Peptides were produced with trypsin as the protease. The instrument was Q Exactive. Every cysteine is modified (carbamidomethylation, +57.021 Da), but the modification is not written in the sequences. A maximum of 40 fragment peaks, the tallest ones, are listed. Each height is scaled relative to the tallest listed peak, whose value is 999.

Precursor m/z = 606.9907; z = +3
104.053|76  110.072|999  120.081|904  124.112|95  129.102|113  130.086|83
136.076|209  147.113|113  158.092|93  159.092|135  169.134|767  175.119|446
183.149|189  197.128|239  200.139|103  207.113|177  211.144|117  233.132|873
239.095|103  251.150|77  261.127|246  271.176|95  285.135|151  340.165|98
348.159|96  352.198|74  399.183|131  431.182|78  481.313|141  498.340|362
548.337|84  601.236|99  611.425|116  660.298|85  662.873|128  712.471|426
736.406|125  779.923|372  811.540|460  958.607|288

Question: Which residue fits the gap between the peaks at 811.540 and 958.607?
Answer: The spacing of 147.067 matches phenylalanine (F), whose residue mass is 147.068.

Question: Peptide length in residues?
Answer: The peptide is 16 residues long.

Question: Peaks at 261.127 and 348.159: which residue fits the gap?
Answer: The spacing of 87.032 matches serine (S), whose residue mass is 87.032.

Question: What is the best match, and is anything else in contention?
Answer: M(+15.99)LSFGGDHFVTLPLLR
How sure: 99%

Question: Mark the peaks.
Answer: imm. H = 110.07, imm. F = 120.08, a2 = 233.13, y7 = 811.54, y1 = 175.12, y6 = 712.47, y14++ = 779.92, y4 = 498.34, y8 = 958.61, b2 = 261.13, b2-CH4SO = 197.13, int LP-CO = 183.15, int HF = 285.14, y4-NH3 = 481.31, y12++ = 662.87, y13++ = 736.41, int LP = 211.14, y5 = 611.43, b3 = 348.16, y2-NH3 = 271.18, y1-NH3 = 158.09, b7-CH4SO = 660.30, y9++ = 548.34, b8++ = 431.18, imm. M = 104.05

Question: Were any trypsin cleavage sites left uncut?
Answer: Count: 0.